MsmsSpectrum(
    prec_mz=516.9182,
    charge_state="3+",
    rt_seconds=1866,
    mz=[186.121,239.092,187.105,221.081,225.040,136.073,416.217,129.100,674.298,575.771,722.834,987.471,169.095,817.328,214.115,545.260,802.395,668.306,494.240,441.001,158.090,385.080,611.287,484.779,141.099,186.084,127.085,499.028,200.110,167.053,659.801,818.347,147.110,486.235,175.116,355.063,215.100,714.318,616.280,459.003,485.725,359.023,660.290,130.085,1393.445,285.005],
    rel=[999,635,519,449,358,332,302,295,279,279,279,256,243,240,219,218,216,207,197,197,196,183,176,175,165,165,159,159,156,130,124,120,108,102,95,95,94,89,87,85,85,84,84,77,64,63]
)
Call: NVNAYGQKEEGPSR
Estimated probability: 0.99
Modifications: none
Share of listed intensity explained: 42%
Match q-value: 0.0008
Measured neutral mass: 1547.733 Da
Residues the ladder does not order: N1-V2, G6-Q7, G11-S13
Fragment assignments:
175.116	y1
416.217	y4
545.260	y5
674.298	y6
802.395	y7
987.471	y9
494.240	y9++
575.771	y10++
611.287	y11++
668.306	y12++
214.115	b2
158.090	y1-NH3
485.725	y9-NH3++
659.801	y12-NH3++
186.121	a2
136.073	immonium Y

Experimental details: The study identifies Nicotiana benthamiana proteins that bind RNA fragments or signal sequences involved in selective small-RNA accumulation. RNA baits were used to trap interacting proteins, which were then identified by LC-MS/MS. Conditions of this sample: organism: Nicotiana benthamiana. The protease here was trypsin. Instrument: Orbitrap Exploris 480; fragmentation: HCD.